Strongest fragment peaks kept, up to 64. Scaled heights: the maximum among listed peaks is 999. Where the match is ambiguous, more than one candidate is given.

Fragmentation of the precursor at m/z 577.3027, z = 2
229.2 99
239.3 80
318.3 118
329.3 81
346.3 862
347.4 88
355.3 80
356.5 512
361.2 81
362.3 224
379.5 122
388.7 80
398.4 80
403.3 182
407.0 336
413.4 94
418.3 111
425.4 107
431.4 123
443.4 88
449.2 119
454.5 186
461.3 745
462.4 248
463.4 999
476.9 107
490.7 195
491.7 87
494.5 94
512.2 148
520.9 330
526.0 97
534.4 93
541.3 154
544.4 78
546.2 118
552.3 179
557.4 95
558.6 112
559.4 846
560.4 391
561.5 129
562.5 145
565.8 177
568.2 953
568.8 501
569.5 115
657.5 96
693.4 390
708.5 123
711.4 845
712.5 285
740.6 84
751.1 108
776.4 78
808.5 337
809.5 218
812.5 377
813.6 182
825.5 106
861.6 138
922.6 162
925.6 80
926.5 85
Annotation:
229.2	b_2
346.3	y_3
356.5	y_6^2
407.0	y_7^2
425.4	b_4-18
443.4	b_4
461.3	y_4
462.4	y_4 iso1
463.4	y_8^2
520.9	y_9^2
557.4	y_5-17
562.5	b_5-18
568.2	precursor-18^2
693.4	b_6
711.4	y_6
712.5	y_6 iso1
808.5	b_7
809.5	b_7 iso1
812.5	y_7
813.6	y_7 iso1
922.6	b_8
925.6	y_8
Sequence: LDLTHIDNGR, 99%
Calculated mass: 1152.5887 Da; Order taken from the database: H5-I6, G9-R10

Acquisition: The study covers Bathymodiolus thermophilus and Bathymodiolus azoricus. Recorded for this sample: material: gill tissue. Proteins were proteolysed with trypsin. Fragments were measured at unit resolution, so match them within 0.5 m/z.